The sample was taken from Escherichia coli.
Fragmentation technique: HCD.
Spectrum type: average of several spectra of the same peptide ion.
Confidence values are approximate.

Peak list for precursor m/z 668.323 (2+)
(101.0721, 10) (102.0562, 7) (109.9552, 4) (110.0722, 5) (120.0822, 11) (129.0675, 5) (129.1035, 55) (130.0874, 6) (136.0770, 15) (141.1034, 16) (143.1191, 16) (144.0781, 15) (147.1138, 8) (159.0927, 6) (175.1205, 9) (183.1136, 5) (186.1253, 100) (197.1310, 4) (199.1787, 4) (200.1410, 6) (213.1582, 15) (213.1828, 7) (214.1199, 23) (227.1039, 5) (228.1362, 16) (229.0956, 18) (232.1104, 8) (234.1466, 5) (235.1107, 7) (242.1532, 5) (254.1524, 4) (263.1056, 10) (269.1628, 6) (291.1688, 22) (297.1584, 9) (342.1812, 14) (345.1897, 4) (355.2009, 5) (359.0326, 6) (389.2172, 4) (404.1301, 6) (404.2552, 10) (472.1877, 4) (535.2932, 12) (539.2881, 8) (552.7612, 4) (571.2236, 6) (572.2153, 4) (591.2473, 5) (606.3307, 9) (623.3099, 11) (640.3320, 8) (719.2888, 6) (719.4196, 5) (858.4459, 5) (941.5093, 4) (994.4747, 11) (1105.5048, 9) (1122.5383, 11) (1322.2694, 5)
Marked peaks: {"147.1138": "y1", "234.1466": "y2", "291.1688": "y3", "404.2552": "y4", "535.2932": "y5", "606.3307": "y6", "719.4196": "y7", "994.4747": "y9", "1122.5383": "y10", "214.1199": "b2", "342.1812": "b3", "129.1035": "y1-H2O", "130.0874": "y1-NH3", "1105.5048": "y10-NH3", "552.7612": "y10-H2O^2", "186.1253": "a2", "404.1301": "internal QC[+57.0215]D", "101.0721": "immonium Q"}
Proposed sequence: [+57.0215]-GVQC[+57.0215]DLAMIGSK
Posterior probability: 0.99
PTMs: carbamidomethylation on the N-terminus and carbamidomethylation on C4
Formula: C54H94N16O19S2
Calculated mass: 1334.6323 Da